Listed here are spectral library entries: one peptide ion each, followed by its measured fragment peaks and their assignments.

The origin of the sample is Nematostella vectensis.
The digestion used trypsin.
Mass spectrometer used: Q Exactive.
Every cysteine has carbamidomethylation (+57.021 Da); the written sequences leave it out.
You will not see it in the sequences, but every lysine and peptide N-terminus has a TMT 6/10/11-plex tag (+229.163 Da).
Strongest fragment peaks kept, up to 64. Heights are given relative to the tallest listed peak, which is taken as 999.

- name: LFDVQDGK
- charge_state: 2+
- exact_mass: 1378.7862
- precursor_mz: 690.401
m/z	Height	Ion
100.103	21
110.071	92
120.080	47	Imm-F
136.075	37
140.047	70
158.135	37
175.118	52
176.159	161
186.152	19
188.159	84
229.166	30
230.169	999	tag ion
233.127	28
246.165	18
248.180	95
261.122	38
263.102	20	internal-FD
266.078	19
276.167	21
315.258	206	a_1
343.253	327	b_1
376.274	131	y_1
401.190	46
415.188	38
433.296	725	y_2
443.199	20
462.326	42	a_2
475.343	36
490.321	115	b_2
499.248	20
507.347	20
531.251	24
533.363	22
545.246	16
548.323	132	y_3
567.291	16
605.347	611	b_3
618.320	25
628.311	38
644.352	26
658.371	19	y_4-H2O
659.353	34	y_4-NH3
671.463	74
676.378	128	y_4
692.309	18
704.415	113	b_4
765.368	21
775.448	281	y_5
804.476	18	a_5
829.368	20
832.474	89	b_5
880.414	24
890.474	118	y_6
947.500	303	b_6
1004.521	28	b_7
1022.533	43
1037.543	204	y_7
1065.529	17
1150.627	82
1204.642	99
1221.663	227
1222.661	534
1343.711	149
1361.779	46
$$$$
How sure: 99%

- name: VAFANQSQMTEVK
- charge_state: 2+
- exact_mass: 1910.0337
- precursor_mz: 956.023
m/z	Height	Ion
138.054	43
140.047	228
155.081	44
158.135	56
168.065	62
175.118	70
176.159	235
188.159	103
230.169	999	tag ion
266.078	48
301.242	296	a_1
307.104	56
329.237	414	b_1
372.280	60	a_2
376.274	505	y_1
400.274	401	b_2
475.342	250	y_2
483.266	46
499.270	127
519.348	85	a_3
547.342	308	b_3
604.384	108	y_3
618.379	198	b_4
631.318	71
670.333	141
705.431	195	y_4
732.421	160	b_5
745.435	52
745.770	76
746.104	67
749.448	63
750.421	60
793.450	51
793.950	198
824.406	93
832.484	47	a_6
834.823	52
836.471	164	y_5
860.480	138	b_6
875.461	71
937.491	59
947.016	74	prec-H2O^2
964.531	93	y_6
1005.558	87
1005.890	89
1051.561	163	y_7
1057.931	66
1058.266	57
1075.569	99	b_8
1117.655	70
1179.618	84	y_8
1206.609	85	b_9
1293.663	115	y_9
1364.697	96	y_10
1406.857	70
1436.700	88	b_11
1511.767	102	y_11
1535.766	72	b_12
1582.802	135	y_12
1586.395	197
1735.888	47
1752.908	116
1753.906	242
1894.008	344
$$$$
How sure: 99%

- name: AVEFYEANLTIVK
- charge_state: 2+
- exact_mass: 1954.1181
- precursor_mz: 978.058
m/z	Height	Ion
100.102	32
110.070	81
120.079	83	Imm-F
136.074	91	Imm-Y
140.045	70
158.134	44
175.117	41
176.157	140
188.157	93
229.163	34
230.167	999	tag ion
248.178	55
273.209	132	a_1
293.109	32	internal-YE
301.203	393	b_1
315.256	57
343.250	79
372.275	89	a_2
376.271	721	y_1
393.229	37
472.291	55
475.338	319	y_2
484.743	33
489.354	74
501.317	89	a_3
522.270	67
529.312	481	b_3
588.420	148	y_3
647.422	38
648.381	65	a_4
676.379	290	b_4
689.467	182	y_4
714.383	34
766.393	34
799.535	243
802.549	70	y_5
811.445	53	a_5
839.439	205	b_5
916.591	116	y_6
919.542	33
940.484	52	a_6
968.481	278	b_6
987.627	116	y_7
1039.517	169	b_7
1063.512	44
1116.671	91	y_8
1125.567	31	a_8
1153.557	212	b_8
1266.640	150	b_9
1279.733	96	y_9
1323.666	31
1349.675	76	b_10-H2O
1367.688	101	b_10
1426.796	67	y_10
1462.755	45	b_11-H2O
1480.772	36	b_11
1555.836	61	y_11
1579.833	67	b_12
1654.903	36	y_12
1725.933	46
1779.951	41
1796.969	100
1797.965	261
1937.085	91
$$$$
How sure: 99%

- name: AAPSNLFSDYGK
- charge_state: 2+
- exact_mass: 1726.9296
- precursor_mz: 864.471
m/z	Height	Ion
100.103	29
120.080	34	Imm-F
136.075	57	Imm-Y
141.101	19
158.135	40
176.159	154
185.091	20	internal-PS
188.159	99
229.165	33
230.169	932	tag ion
248.180	22
273.211	285	a_1
281.123	31	internal-PSN-H2O
299.133	94	internal-PSN
300.203	25
300.222	22
301.206	838	b_1
344.248	367	a_2
370.170	20	internal-APSN
371.240	27
372.243	999	b_2
376.274	186	y_1
384.222	43
412.217	65	internal-PSNL
433.295	282	y_2
438.232	22
455.259	23
469.295	25	b_3
483.254	20
528.332	28	a_4
556.326	66	b_4
559.285	23	internal-PSNLF
573.353	19
596.358	643	y_3
642.374	39	a_5
670.369	195	b_5
678.851	20	y_10^2
711.384	125	y_4
755.458	70	a_6
761.342	33
783.452	159	b_6
798.416	270	y_5
902.526	27	a_7
930.520	89	b_7
945.484	247	y_6
1017.553	33	b_8
1058.567	81	y_7
1132.578	224	b_9
1172.610	53	y_8
1198.569	20
1199.565	44
1259.641	60	y_9
1270.604	29
1295.642	37	b_10
1338.684	29	y_10-H2O
1352.664	26	b_11
1356.694	385	y_10
1370.672	26
1427.731	126	y_11
1498.768	58
1552.786	54
1569.804	119
1570.802	388
1709.918	79
$$$$
How sure: 99%